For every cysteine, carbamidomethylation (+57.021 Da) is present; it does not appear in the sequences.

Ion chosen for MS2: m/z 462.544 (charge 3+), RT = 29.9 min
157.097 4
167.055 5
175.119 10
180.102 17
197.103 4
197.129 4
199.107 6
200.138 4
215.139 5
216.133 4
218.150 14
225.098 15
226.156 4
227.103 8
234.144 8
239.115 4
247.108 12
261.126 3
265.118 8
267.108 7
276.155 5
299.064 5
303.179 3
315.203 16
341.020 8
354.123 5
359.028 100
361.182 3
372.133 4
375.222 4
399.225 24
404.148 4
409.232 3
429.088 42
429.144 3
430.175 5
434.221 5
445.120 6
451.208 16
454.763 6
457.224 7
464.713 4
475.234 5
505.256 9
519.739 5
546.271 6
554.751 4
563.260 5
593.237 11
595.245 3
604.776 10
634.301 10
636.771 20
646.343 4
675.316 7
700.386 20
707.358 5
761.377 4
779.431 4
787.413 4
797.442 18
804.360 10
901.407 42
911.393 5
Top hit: LM[Oxidation]SHPEEACPAK
P(correct): 99%
Mods: oxidation on M2 | Measured neutral mass: 1384.610 Da | Cleavage: one end was not made by the enzyme | Order not fixed by the main ion series: A11-K12
Peak identities: b2-CH4SO+ (197.129), y2-H2O+ (200.138), y2+ (218.150), b2+ (261.126), y3+ (315.203), int M[Oxidation]SH-H2O (354.123), int M[Oxidation]SH (372.133), y8++ (451.208), y4-H2O+ (457.224), y4+ (475.234), y9++ (519.739), y5+ (546.271), y10++ (563.260), y11-CH4SO++ (604.776), y11++ (636.771), y6+ (675.316), y7+ (804.360), y8+ (901.407), b8+ (911.393)

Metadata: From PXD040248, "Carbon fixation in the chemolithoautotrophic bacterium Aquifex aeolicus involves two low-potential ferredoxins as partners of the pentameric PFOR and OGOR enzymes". This one is from Aquifex aeolicus. Experimental condition: strain: VF5; material: cells; medium: SME mineral medium with thiosulfate under H2/CO2; time: late exponential phase; extract: total protein extract (5% SDS), S-Trap digestion. The protein sample was treated with trypsin for digestion. Fragment spectra were generated by HCD and measured on Q Exactive.